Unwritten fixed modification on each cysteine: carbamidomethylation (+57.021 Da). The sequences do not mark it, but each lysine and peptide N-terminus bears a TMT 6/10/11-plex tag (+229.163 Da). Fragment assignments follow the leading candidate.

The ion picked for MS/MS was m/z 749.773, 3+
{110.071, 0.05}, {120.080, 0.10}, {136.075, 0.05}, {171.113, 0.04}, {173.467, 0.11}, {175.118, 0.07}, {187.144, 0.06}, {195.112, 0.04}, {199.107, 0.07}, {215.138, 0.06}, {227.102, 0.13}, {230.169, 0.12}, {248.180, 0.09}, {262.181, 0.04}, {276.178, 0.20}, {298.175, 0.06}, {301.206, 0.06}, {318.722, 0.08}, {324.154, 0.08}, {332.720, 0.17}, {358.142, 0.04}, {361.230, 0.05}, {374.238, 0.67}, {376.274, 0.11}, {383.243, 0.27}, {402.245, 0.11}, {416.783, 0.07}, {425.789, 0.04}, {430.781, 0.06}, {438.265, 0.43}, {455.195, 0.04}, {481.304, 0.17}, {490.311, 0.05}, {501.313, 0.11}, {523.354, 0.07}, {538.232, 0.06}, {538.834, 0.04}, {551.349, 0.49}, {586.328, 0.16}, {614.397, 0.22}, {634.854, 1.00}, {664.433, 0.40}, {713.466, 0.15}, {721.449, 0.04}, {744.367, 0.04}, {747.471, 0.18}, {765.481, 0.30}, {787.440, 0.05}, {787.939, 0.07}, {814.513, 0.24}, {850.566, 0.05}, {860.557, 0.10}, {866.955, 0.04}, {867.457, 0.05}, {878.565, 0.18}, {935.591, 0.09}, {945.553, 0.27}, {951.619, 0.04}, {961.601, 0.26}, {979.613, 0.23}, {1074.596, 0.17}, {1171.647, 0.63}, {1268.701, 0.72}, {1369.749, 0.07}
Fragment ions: {"175.118": "y1", "402.245": "y4", "501.313": "y5", "614.397": "y6", "713.466": "y7", "814.513": "y8", "945.553": "y9", "1074.596": "y10", "1171.647": "y11", "586.328": "y11^2", "1268.701": "y12", "634.854": "y12^2", "1369.749": "y13", "301.206": "b1", "438.265": "b2", "551.349": "b3", "276.178": "b3^2", "664.433": "b4", "332.720": "b4^2", "765.481": "b5", "383.243": "b5^2", "878.565": "b6", "979.613": "b7", "490.311": "b7^2", "538.834": "b8^2", "747.471": "b5-H2O", "374.238": "b5-H2O^2", "860.557": "b6-H2O", "430.781": "b6-H2O^2", "961.601": "b7-H2O", "481.304": "b7-H2O^2", "523.354": "a3", "850.566": "a6", "951.619": "a7", "171.113": "internal GL", "187.144": "internal LT-CO", "195.112": "internal PP", "199.107": "internal TP", "215.138": "internal LT", "227.102": "internal PE", "324.154": "internal PPE", "358.142": "internal PEM", "455.195": "internal PPEM", "110.071": "immonium H", "230.169": "intact tag"}
Ranked matches:
- AHLLTLTPPEMTVLVGGLR, high
Mods: only the fixed ones | Elemental formula: C99[13C]4H176N25[15N]O27S | Theoretical neutral mass: 2246.3023 Da | Explained intensity: 88% | Protein: Catalase-peroxidase (katG, G0SFS6) | Species: Chaetomium thermophilum | Residues the ladder does not order: G16-L18

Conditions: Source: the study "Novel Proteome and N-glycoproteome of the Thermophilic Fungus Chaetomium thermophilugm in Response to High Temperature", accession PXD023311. The sample was prepared from Thermochaetoides thermophila. Recorded for this sample: strain: CGMCC 3.17990; material: mycelium; medium: CCM medium; time: 3 days growth; temperature: 30, 50 and 55 °C mixed in one TMT set; fraction: 14. The enzyme used for digestion was trypsin. Spectra were recorded on Q Exactive Plus using HCD fragmentation.